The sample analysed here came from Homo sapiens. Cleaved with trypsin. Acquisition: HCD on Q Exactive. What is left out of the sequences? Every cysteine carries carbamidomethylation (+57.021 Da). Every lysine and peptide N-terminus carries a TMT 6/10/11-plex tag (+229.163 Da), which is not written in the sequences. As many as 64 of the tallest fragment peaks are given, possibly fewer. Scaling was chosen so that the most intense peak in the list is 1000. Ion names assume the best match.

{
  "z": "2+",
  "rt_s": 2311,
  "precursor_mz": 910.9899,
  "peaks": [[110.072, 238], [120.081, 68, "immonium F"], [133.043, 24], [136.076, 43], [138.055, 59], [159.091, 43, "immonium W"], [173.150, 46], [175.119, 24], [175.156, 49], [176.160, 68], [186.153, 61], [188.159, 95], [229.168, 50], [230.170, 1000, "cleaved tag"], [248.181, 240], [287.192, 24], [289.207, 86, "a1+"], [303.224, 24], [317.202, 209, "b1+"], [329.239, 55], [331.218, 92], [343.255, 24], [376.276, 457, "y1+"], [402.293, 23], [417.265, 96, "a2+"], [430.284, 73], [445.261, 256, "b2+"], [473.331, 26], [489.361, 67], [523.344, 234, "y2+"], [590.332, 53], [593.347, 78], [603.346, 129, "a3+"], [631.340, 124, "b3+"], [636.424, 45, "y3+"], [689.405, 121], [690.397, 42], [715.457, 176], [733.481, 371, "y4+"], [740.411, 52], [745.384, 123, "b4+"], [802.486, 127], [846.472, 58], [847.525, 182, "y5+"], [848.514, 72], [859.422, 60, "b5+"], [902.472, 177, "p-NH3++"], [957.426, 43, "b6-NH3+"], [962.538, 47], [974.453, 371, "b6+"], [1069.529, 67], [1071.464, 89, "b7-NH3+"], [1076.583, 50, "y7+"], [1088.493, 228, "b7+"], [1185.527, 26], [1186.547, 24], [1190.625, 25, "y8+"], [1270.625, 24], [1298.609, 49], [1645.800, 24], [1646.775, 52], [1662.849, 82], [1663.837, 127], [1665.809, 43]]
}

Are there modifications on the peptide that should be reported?
No.

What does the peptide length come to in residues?
It contains 11 residues.

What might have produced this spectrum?
SQWNNDNPLFK
Confidence in the match: 0.99